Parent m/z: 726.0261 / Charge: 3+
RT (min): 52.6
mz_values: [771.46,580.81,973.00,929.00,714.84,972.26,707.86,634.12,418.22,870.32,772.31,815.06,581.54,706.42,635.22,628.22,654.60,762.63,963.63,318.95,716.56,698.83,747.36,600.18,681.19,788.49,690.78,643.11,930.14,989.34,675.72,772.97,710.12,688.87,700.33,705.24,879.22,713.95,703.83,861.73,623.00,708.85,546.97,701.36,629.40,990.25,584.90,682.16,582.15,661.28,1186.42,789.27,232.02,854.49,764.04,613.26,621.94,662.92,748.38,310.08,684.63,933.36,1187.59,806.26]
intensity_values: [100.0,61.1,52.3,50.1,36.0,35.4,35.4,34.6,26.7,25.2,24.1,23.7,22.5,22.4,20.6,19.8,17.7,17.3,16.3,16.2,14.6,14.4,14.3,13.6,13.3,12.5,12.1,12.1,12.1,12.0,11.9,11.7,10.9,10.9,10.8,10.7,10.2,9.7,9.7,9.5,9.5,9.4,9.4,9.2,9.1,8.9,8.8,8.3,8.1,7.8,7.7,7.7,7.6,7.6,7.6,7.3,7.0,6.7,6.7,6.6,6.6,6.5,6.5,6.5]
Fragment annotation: 232.02 (y(2)) | 318.95 (y(3)) | 418.22 (y(4)) | 546.97 (y(5)) | 634.12 (y(6)) | 747.36 (y(7)) | 989.34 (y(10)) | 681.19 (y(14)^2+) | 788.49 (y(16)^2+) | 600.18 (b(7)) | 1186.42 (b(13)) | 714.84 (b(16)^2+) | 771.46 (b(17)^2+) | 929.00 (b(20)^2+) | 972.26 (b(21)^2+) | 582.15 (b(7)-H2O) | 584.90 (b(13)-H2O^2+) | 613.26 (b(14)-H2O^2+) | 870.32 (b(19)-H2O^2+) | 815.06 (b(18)^2+ or b(9)) | 879.22 (b(19)^2+ or y(18)-H2O^2+) | 748.38 (y(7) M+1) | 990.25 (y(10) M+1) | 1187.59 (b(13) M+1)
Proposed sequence: AGLGTAESQNSGLGGQLSEVSGR at M+1 - strong
Modifications: none | Intensity explained: 46% | Backbone bonds with an ion: 9 of 22 | Measured neutral mass: 2175.056 Da (M+1 peak) | Residues the ladder does not order: A1-E7, S8-Q9, N10-L13, G14-Q16, G22-R23

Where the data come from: The protease used was trypsin. For these spectra the fragmentation method was CID. Fragment m/z values are accurate only to about 0.5.